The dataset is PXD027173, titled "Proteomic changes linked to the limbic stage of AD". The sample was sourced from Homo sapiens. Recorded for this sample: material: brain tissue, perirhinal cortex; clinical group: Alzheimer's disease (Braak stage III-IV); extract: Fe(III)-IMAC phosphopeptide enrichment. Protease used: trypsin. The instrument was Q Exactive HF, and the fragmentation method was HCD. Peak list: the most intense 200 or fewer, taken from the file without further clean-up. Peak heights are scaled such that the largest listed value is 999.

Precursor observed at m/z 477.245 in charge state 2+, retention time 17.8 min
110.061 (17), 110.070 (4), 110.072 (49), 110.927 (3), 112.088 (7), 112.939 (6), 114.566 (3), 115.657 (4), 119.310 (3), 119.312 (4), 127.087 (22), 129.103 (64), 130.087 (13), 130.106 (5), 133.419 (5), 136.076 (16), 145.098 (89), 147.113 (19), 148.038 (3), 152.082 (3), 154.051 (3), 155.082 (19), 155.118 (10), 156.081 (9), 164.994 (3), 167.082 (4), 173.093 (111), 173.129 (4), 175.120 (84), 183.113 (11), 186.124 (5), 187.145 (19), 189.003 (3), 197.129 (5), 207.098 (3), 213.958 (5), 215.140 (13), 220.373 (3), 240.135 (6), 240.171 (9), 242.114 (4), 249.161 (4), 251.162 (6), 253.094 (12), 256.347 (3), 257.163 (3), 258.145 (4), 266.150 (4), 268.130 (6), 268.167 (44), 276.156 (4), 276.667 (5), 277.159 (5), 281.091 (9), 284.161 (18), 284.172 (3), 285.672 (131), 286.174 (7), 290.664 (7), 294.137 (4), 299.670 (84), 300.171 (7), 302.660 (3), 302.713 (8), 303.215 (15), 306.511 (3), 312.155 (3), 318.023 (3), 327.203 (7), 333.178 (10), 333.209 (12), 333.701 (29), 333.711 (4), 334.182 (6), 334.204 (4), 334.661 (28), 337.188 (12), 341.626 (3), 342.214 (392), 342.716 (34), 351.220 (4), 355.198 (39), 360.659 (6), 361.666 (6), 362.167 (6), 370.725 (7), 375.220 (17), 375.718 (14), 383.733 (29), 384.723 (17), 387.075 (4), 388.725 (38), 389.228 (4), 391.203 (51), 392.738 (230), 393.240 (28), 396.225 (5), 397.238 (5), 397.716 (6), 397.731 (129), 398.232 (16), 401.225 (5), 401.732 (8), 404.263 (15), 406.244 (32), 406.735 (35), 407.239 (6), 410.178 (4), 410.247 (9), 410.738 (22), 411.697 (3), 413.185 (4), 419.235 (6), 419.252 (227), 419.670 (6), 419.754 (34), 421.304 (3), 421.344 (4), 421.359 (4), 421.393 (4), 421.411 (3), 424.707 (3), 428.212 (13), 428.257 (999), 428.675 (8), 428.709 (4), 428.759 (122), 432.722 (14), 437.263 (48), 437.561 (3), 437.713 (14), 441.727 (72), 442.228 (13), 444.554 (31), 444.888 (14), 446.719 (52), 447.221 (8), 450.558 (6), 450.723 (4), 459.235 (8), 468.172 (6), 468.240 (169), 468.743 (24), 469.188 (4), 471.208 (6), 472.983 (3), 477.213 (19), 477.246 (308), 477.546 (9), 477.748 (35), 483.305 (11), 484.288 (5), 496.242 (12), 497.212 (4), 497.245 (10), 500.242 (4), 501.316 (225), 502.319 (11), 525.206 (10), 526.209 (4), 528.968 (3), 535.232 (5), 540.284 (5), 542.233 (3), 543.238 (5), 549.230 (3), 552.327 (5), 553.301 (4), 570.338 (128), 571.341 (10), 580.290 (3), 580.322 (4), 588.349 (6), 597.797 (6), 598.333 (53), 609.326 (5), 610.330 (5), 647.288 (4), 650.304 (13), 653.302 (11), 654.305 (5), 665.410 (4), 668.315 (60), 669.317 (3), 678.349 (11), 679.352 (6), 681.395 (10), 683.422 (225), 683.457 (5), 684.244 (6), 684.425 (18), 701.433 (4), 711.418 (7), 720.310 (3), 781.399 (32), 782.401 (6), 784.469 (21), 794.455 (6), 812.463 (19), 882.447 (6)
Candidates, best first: {"ATLS[Phospho]PTKR": "99%"}
Formula: C37H69N12O15P
Monoisotopic mass: 952.4743 Da
Matched intensity: 68%
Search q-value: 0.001
Protein: Catenin delta-2 (CTNND2, Q9UQB3)
Protein's organism: Homo sapiens
Observed mass: 952.475 Da
Peptide ends: one end was not made by the enzyme
What each peak is:
428.257: parent-98^2
342.214: y6-98^2
477.246: parent^2
392.738: y7-98^2
683.422: y6-98
501.316: y4
468.240: parent-18^2
285.672: y5-98^2
570.338: y5-98
428.759: parent-98^2 isotope
173.093: b2
145.098: a2
175.120: y1
441.727: y7^2
668.315: y5
391.203: y6^2
268.167: b3-18
355.198: b4-98
477.748: parent^2 isotope
342.716: y6-98^2 isotope
781.399: y6
334.661: y5^2
393.240: y7-98^2 isotope
468.743: parent-18^2 isotope
784.469: y7-98
155.082: b2-18
187.145: internal TL-28
684.425: y6-98 isotope
303.215: y2
404.263: y3
432.722: y7-18^2
650.304: y5-18
442.228: y7^2 isotope
215.140: internal TL
253.094: internal LS[Phospho]-28
483.305: y4-18
502.319: y4 isotope
681.395: b7-98
571.341: y5-98 isotope
281.091: internal LS[Phospho]
286.174: y5-98^2 isotope
327.203: internal PTK
112.088: immonium R-17
882.447: y7
782.401: y6 isotope
251.162: y4^2
197.129: internal TL-18
484.288: y4-17
553.301: b6-98
669.317: y5 isotope